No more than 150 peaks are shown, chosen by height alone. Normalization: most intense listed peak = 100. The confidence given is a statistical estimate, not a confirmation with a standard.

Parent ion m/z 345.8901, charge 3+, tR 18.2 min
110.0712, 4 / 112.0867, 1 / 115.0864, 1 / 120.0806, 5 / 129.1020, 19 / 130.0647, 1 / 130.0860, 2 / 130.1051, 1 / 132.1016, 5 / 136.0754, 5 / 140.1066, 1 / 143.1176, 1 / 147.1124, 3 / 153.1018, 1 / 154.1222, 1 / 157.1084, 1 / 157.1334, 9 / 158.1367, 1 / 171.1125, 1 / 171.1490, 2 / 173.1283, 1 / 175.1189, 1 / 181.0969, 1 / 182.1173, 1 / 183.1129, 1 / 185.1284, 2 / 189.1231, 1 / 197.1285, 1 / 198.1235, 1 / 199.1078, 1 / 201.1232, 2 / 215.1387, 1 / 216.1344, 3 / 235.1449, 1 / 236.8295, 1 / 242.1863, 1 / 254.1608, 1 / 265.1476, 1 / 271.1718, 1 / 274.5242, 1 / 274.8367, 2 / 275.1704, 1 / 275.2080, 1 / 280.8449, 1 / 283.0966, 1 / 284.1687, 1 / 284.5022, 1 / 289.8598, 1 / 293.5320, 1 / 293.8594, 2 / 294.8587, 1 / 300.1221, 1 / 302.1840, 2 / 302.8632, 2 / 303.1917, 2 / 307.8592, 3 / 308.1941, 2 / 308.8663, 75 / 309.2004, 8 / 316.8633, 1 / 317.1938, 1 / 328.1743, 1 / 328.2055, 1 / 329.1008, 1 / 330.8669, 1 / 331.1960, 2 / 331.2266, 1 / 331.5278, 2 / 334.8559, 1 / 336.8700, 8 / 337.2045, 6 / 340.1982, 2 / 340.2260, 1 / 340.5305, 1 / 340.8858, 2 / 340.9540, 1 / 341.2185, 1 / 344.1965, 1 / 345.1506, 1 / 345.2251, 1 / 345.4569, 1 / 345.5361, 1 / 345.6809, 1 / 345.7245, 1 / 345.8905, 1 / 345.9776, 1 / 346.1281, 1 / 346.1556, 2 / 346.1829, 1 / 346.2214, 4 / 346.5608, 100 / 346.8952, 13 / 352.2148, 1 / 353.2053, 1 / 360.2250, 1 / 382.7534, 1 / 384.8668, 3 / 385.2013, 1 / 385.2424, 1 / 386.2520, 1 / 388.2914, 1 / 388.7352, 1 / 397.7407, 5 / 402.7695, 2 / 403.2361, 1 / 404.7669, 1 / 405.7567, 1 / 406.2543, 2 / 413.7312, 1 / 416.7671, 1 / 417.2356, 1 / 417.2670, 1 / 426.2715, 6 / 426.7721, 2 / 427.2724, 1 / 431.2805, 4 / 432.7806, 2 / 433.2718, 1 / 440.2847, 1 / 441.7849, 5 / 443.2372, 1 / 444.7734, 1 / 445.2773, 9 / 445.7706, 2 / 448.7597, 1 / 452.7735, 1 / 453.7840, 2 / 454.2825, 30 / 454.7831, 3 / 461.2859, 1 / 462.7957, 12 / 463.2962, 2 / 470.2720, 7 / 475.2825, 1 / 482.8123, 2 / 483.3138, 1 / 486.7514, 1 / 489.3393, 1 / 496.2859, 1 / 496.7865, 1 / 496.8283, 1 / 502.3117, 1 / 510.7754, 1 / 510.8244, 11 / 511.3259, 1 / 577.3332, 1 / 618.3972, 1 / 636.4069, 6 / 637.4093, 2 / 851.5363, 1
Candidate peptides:
1) ALSKFTLKK (confidence 0.99)
Modified residues: none | Calculated monoisotopic mass: 1034.6488 Da | Precursor mass error: -0.3 ppm | Protein match: Abnormal spindle-like microcephaly-associated protein (ASPM, Q8IZT6) | Residues: 881-889 | Species: Homo sapiens | Precursor neutral mass: 1034.648 Da
Fragment assignments: [(120.08, "imm(F)"), (129.10, "y1-H2O"), (130.09, "y1-NH3"), (130.11, "y1-H2O iso1"), (147.11, "y1"), (157.13, "a2"), (158.14, "a2 iso1"), (185.13, "b2"), (275.21, "y2"), (345.89, "prec(3+)"), (382.75, "y6(2+)"), (388.29, "y3"), (426.27, "y7(2+)"), (426.77, "y7(2+) iso1"), (427.27, "y7(2+) iso2"), (445.28, "b8(2+)"), (482.81, "y8(2+)"), (483.31, "y8(2+) iso1"), (489.34, "y4"), (618.40, "y5-H2O"), (636.41, "y5"), (637.41, "y5 iso1"), (851.54, "y7")]

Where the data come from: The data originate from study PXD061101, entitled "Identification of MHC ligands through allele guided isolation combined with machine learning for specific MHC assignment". The sample comes from Homo sapiens. The sample: strain: LP-1; material: cell line MHC class I immunopeptides; extract: 50% acetonitrile C18 elution. Protease: none. Spectra were recorded on Q Exactive using HCD fragmentation.